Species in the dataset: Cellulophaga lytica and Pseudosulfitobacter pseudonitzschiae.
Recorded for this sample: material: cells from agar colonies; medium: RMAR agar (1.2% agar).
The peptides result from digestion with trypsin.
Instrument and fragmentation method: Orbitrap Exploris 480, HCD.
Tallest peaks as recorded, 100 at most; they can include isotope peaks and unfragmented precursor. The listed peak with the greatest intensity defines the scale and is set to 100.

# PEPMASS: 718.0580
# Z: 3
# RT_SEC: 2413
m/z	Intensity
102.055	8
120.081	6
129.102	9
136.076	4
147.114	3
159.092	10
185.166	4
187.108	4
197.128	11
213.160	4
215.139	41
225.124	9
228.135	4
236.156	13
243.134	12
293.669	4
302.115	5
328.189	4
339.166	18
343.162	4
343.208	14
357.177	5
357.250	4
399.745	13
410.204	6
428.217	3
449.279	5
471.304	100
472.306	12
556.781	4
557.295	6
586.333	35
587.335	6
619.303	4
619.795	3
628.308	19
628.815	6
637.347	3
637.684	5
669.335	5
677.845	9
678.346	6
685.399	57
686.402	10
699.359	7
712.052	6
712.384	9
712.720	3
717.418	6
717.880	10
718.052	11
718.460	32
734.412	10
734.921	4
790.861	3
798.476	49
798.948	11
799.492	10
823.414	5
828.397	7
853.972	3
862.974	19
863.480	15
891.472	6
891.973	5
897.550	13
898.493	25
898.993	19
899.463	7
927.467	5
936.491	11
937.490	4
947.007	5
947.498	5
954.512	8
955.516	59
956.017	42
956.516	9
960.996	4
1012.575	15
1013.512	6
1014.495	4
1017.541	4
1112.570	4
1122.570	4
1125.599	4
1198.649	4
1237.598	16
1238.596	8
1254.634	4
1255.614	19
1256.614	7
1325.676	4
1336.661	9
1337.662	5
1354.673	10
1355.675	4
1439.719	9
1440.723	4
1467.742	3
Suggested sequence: ELNAEQRLWDVLVDPARK
Conf.: firm
Elemental formula: C95H154N28O29
Error: +4.0 ppm
Source protein: S-adenosylmethionine:tRNA ribosyltransferase-isomerase (queA, F0RDQ5)
Organism: Cellulophaga lytica
Precursor neutral mass: 2151.152 Da
Stretches of unproven order: E1-L2, E5-L8, P15-R17
Assignments: 147.114 [y1], 471.304 [y4], 236.156 [y4++], 586.333 [y5], 293.669 [y5++], 685.399 [y6], 343.208 [y6++], 798.476 [y7], 399.745 [y7++], 897.550 [y8], 449.279 [y8++], 1012.575 [y9], 1198.649 [y10], 862.974 [y14++], 898.493 [y15++], 955.516 [y16++], 637.347 [y16+++], 243.134 [b2], 357.177 [b3], 428.217 [b4], 954.512 [b8], 1255.614 [b10], 628.308 [b10++], 1354.673 [b11], 677.845 [b11++], 1467.742 [b12], 129.102 [y1-H2O], 853.972 [y14-H2O++], 947.007 [y16-NH3++], 225.124 [b2-H2O], 339.166 [b3-H2O], 410.204 [b4-H2O], 823.414 [b7-H2O], 936.491 [b8-H2O], 1122.570 [b9-H2O], 1237.598 [b10-H2O], 619.303 [b10-H2O++], 619.795 [b10-NH3++], 1336.661 [b11-H2O], 669.335 [b11-NH3++], 102.055 [a1], 215.139 [a2], 712.052 [precursor-H2O+++], 718.052 [precursor+++], 185.166 [int VL-CO], 213.160 [int VL], 228.135 [int LN], 302.115 [int WD], 328.189 [int DVL], 159.092 [imm W], 472.306 [y4 M+1], 587.335 [y5 M+1], 628.815 [b10++ M+1], 637.684 [y16+++ M+1], 678.346 [b11++ M+1], 686.402 [y6 M+1], 712.384 [precursor-H2O+++ M+1], 712.720 [precursor-H2O+++ M+2], 863.480 [y14++ M+1], 898.993 [y15++ M+1], 937.490 [b8-H2O M+1], 956.017 [y16++ M+1], 956.516 [y16++ M+2], 1238.596 [b10-H2O M+1], 1256.614 [b10 M+1], 1337.662 [b11-H2O M+1], 1355.675 [b11 M+1]